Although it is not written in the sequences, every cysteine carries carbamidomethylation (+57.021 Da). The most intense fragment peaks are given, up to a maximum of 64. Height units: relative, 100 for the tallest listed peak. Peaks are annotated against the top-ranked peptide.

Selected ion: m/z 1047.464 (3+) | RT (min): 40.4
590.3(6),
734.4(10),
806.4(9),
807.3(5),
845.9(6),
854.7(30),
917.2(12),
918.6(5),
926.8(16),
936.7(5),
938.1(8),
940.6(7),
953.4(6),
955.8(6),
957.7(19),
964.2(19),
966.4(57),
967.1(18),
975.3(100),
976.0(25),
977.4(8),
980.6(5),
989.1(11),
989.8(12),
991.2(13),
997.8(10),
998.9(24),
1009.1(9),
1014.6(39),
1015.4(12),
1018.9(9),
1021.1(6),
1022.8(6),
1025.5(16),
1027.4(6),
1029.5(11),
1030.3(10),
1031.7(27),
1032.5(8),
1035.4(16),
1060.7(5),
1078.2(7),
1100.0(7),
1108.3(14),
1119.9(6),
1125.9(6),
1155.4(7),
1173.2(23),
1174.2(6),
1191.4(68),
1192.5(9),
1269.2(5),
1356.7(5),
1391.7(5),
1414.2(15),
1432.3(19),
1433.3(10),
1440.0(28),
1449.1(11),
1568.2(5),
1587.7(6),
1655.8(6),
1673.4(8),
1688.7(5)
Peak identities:
734.4 y15^2
806.4 y17^2
854.7 y18^2
926.8 y20^2
975.3 y21^2
1031.7 y22^2
1125.9 y24^2
991.2 b10
1078.2 b11
1191.4 b12
1673.4 b18
1449.1 b31^2
1022.8 y22-H2O^2
1414.2 y31-H3PO4^2
1440.0 b31-H2O^2
997.8 b21^2 or b22-H3PO4^2
1014.6 parent-H3PO4^3
1192.5 b12 iso1
Top candidate: TNLTSQSSATSLPGSPGSPGS(ph)PGSPGS(ph)PGSVPK
Conf.: very low
Alternative assignments: TNLTSQSSATSLPGSPGSPGSPGS(ph)PGS(ph)PGSVPK, very low; TNLTSQSSATSLPGSPGSPGS(ph)PGS(ph)PGSPGSVPK, very low; TNLTSQSSATSLPGSPGS(ph)PGSPGSPGS(ph)PGSVPK, very low
The site of the modification is ambiguous.
Precursor neutral mass: 3139.370 Da

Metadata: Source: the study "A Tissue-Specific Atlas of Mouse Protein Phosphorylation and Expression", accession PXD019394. Organism(s): Mus musculus. Conditions of this sample: run type: fraction series; material: testis; extract: phosphopeptides, SCX-IMAC enrichment; fraction: 2. Protein cleavage by trypsin. Instrument: LTQ Orbitrap; fragmentation: CID. MS2 resolution: low (0.5 m/z tolerance).